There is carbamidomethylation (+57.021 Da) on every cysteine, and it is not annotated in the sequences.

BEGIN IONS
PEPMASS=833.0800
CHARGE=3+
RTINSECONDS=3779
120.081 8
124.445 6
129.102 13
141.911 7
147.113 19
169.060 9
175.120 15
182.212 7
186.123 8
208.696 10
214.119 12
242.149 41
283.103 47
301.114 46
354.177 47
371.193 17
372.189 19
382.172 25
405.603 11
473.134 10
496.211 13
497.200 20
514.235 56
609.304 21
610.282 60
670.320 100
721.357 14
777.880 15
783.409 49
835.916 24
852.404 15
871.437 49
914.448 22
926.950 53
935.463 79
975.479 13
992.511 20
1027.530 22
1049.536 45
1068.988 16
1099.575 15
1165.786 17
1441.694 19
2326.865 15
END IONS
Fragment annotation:
- 169.060: b2-H2O
- 175.120: y1
- 186.123: int(NV-CO)
- 214.119: int(NV)
- 242.149: int(IQ)
- 283.103: b3-H2O
- 301.114: b3
- 382.172: b4-H2O
- 496.211: b5-H2O
- 497.200: b5-NH3
- 514.235: b5
- 609.304: b6-H2O
- 610.282: b6-NH3
- 670.320: y6
- 721.357: y14(2+)
- 783.409: y7
- 835.916: y16(2+)
- 871.437: y17(2+)
- 914.448: y8
- 926.950: y18-NH3(2+)
- 935.463: y18(2+)
- 1027.530: y9
- 1441.694: y14
Matches:
#1 EGNVNIQATQGGQTALMLGVSHDR with an M+1 precursor [0.90]
Molecular formula: C102H170N34O37S
Calculated monoisotopic mass: 2495.2187 Da
Intensity explained: 70%
Backbone bonds with an ion: 11 of 23
Residues whose order the peaks leave open: E1-N3, V4-N5, T9-Q10, G11-A15, G19-D23

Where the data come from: Organism(s): Homo sapiens. Protease for the digest: trypsin. The technique used to fragment the peptides was HCD.